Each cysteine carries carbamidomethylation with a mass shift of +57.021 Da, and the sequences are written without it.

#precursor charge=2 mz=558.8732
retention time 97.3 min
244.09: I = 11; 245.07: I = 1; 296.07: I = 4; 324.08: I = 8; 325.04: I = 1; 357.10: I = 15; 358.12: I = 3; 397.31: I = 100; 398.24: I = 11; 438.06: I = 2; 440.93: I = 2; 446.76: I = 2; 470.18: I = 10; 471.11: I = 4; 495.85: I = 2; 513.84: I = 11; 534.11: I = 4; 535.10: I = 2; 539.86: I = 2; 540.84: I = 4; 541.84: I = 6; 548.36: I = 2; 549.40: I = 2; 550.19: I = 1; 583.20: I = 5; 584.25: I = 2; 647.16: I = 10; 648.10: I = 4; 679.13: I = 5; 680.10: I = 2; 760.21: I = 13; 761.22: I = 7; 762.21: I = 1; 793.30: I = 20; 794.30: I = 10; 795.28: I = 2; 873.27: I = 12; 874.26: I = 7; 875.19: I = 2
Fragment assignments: 244.09: y(2) | 357.10: y(3) | 470.18: y(4) | 583.20: y(5) | 793.30: y(7) | 397.31: y(7)^2+ | 446.76: y(8)^2+ | 324.08: b(3) | 534.11: b(5) | 647.16: b(6) | 760.21: b(7) | 873.27: b(8) | 679.13: y(6)-NH3 | 296.07: a(3) | 358.12: y(3) isotope | 471.11: y(4) isotope | 584.25: y(5) isotope | 648.10: b(6) isotope | 680.10: y(6)-NH3 isotope | 761.22: b(7) isotope | 794.30: y(7) isotope | 874.26: b(8) isotope
Top hit: (pyro)-QLVPLLLIPK, probability 99%
Molecular formula: C56H97N11O12 | Calculated monoisotopic mass: 1115.7318 Da | Backbone bonds with an ion: 6 of 9

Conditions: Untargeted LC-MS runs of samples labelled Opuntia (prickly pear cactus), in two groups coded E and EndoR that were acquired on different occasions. Cleaved with trypsin. Fragmentation = CID. The fragment scans are low resolution (about ±0.5 m/z).